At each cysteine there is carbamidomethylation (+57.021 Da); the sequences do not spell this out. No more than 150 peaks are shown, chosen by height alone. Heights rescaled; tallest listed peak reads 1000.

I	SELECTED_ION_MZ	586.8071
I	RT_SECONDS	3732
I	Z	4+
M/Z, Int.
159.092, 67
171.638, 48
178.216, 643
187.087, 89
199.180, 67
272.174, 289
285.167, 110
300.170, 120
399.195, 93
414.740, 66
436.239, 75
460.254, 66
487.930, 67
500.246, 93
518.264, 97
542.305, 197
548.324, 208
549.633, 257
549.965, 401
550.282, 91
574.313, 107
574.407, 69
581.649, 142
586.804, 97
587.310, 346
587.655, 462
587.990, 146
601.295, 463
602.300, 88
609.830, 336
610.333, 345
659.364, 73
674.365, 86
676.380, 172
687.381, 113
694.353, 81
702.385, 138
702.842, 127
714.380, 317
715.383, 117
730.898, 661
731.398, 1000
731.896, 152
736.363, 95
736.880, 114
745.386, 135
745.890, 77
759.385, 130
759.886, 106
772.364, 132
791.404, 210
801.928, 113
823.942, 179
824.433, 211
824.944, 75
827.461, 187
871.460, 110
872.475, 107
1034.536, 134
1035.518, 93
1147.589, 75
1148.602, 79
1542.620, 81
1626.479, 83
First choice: AGRPQFDK[+114.0429]FGEGIIITTHDK
Estimated confidence: 90%
Chemical formula: C104H162N30O32
Calculated mass: 2343.1971 Da
Error: +0.9 ppm
Backbone bonds with an ion: 8 of 19
Taxon: Homo sapiens
Residues whose order the peaks leave open: A1-R3, P4-D7, K8-G12, H18-K20
Annotated peaks:
* 285.167 = b3
* 399.195 = y3
* 500.246 = y4
* 586.804 = precursor(4+)
* 601.295 = y5
* 602.300 = y5 isotope
* 702.842 = b12(2+)
* 714.380 = y6
* 715.383 = y6 isotope
* 759.385 = b13(2+)
* 759.886 = b13(2+) isotope
* 772.364 = b7
* 827.461 = y7
* 872.475 = b15(2+)

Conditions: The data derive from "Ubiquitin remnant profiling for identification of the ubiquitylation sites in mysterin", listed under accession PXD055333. Organism: Homo sapiens. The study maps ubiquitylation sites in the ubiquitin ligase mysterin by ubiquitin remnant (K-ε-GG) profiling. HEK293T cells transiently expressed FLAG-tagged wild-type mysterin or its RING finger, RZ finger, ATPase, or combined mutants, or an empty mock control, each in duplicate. The digestion used trypsin. Acquired on Orbitrap Fusion Lumos with HCD.